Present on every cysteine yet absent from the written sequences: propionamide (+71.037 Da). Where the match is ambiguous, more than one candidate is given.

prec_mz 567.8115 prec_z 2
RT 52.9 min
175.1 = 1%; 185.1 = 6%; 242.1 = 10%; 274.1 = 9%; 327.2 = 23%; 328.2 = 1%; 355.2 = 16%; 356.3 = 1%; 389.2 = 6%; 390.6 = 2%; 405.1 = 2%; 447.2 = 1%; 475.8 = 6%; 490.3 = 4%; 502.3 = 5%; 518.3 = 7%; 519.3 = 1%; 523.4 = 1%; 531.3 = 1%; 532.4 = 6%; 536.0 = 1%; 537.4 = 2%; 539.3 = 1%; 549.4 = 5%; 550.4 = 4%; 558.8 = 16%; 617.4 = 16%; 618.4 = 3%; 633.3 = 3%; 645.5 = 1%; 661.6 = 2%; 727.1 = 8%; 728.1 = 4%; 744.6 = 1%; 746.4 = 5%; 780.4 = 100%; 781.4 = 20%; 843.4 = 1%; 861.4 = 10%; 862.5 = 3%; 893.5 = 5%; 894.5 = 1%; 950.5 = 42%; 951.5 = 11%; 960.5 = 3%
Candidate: ALGIYDIDVR (confidence 99%)
Mods: none | Theoretical neutral mass: 1133.6081 Da | Backbone bonds with an ion: 9 of 9 | Measured neutral mass: 1133.608 Da
Explained peaks: 175.1 y1, 185.1 b2, 242.1 b3, 274.1 y2, 327.2 a4, 355.2 b4, 356.3 b4 isotope, 389.2 y3, 475.8 y8^2+, 490.3 a5, 502.3 y4, 518.3 b5, 519.3 b5 isotope, 532.4 y9^2+, 558.8 p-H2O^2+, 617.4 y5, 618.4 y5 isotope, 633.3 b6, 746.4 b7, 780.4 y6, 781.4 y6 isotope, 861.4 b8, 862.5 b8 isotope, 893.5 y7, 894.5 y7 isotope, 950.5 y8, 951.5 y8 isotope, 960.5 b9

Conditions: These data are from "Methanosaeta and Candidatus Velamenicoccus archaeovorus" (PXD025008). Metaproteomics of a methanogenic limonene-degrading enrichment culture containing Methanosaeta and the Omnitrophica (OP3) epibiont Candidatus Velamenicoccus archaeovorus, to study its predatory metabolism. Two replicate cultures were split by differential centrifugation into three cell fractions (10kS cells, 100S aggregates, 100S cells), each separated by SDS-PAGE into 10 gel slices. Sample details: run type: fraction series; organism: Methanosaeta and Candidatus Velamenicoccus archaeovorus (enrichment culture); material: cells; medium: methanogenic medium with limonene as carbon source; extract: 10 000 S pellet (10kS cells); fraction: gel slice 10. The protein sample was treated with trypsin for digestion. Fragmentation: CID; instrument: LTQ Orbitrap Velos. Fragment masses are of low resolution, good to about 0.5 m/z.